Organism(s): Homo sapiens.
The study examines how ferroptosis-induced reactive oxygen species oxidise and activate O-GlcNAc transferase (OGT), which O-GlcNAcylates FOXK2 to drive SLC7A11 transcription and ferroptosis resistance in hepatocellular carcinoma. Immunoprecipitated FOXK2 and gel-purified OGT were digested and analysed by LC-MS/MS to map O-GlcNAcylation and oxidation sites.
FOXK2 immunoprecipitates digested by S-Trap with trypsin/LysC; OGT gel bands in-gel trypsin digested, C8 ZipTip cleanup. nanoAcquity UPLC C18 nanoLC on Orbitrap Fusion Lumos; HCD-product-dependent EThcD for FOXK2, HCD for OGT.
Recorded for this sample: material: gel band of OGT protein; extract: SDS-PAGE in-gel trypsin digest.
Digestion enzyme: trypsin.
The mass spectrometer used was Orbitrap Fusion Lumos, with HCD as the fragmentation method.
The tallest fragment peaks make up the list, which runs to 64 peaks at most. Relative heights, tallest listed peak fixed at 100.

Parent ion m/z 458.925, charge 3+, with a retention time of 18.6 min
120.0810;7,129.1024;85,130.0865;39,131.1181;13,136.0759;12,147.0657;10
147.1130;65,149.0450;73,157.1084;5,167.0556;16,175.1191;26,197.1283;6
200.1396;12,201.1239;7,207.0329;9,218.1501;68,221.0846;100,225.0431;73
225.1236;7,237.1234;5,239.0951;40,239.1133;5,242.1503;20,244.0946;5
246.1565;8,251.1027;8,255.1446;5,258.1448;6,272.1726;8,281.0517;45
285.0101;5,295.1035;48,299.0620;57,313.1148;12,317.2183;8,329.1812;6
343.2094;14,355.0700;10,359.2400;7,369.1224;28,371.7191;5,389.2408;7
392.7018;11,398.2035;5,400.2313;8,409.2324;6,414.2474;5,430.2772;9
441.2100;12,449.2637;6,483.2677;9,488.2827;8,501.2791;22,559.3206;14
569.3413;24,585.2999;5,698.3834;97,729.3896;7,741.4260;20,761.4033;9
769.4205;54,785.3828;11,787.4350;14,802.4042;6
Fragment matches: 147.1130 y1+ +K | 389.2408 y3+ +IE | 761.4033 y6+ +DEK | 400.2313 b4+ | 501.2791 b5+ +T | 729.3896 b7+ +LD | 129.1024 y1-H2O+ | 130.0865 y1-NH3+ | 258.1448 y2-H2O+ | 483.2677 b5-H2O+
Likeliest peptide: RAATTLDEKIEK
Probability: 90%
Calculated mass: 1373.7514 Da | Share of listed intensity explained: 19% | Cleavages seen: 6 of 11 | Protein: Probable ATP-dependent RNA helicase DDX27 (DDX27, Q96GQ7) | Species: Homo sapiens | Precursor neutral mass: 1373.753 Da